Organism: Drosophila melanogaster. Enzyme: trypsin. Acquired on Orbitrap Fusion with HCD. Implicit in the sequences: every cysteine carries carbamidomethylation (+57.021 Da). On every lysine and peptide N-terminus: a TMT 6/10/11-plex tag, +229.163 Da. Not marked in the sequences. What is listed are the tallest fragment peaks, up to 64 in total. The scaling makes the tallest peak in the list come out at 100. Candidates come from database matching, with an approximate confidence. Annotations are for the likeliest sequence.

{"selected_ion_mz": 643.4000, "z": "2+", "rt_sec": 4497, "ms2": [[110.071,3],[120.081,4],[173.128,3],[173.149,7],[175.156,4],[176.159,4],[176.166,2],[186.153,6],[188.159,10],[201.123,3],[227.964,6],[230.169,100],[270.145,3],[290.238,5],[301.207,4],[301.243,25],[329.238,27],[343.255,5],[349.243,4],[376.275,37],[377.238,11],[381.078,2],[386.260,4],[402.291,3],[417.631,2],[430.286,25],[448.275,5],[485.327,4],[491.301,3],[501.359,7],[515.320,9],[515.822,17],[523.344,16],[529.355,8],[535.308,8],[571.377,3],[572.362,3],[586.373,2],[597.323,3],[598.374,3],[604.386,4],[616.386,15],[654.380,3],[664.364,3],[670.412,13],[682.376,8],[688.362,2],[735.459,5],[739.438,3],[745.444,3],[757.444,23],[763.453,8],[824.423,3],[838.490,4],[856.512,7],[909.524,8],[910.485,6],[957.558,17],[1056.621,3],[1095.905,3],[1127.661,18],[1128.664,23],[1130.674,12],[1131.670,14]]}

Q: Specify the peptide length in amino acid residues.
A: Its length is 7 residues.

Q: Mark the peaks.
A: 376.28: y1 +K, 523.34: y2 +F, 670.41: y3 +F, 757.44: y4 +S, 856.51: y5 +V, 957.56: y6 +T, 329.24: b1 +V, 430.29: b2 +T, 529.36: b3 +V, 616.39: b4 +S, 763.45: b5 +F, 739.44: y4-H2O, 598.37: b4-H2O, 745.44: b5-H2O, 301.24: a1, 402.29: a2, 501.36: a3, 735.46: a5, 173.13: int(TV-CO), 201.12: int(TV), 120.08: immonium F, 230.17: cleaved tag

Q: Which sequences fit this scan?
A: VTVSFFK [99%]

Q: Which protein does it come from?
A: Fasciclin-1 (Fas1, P10674), residues 257 to 263.

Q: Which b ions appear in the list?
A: b1, b2, b3, b4 and b5.

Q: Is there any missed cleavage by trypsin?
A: No, none.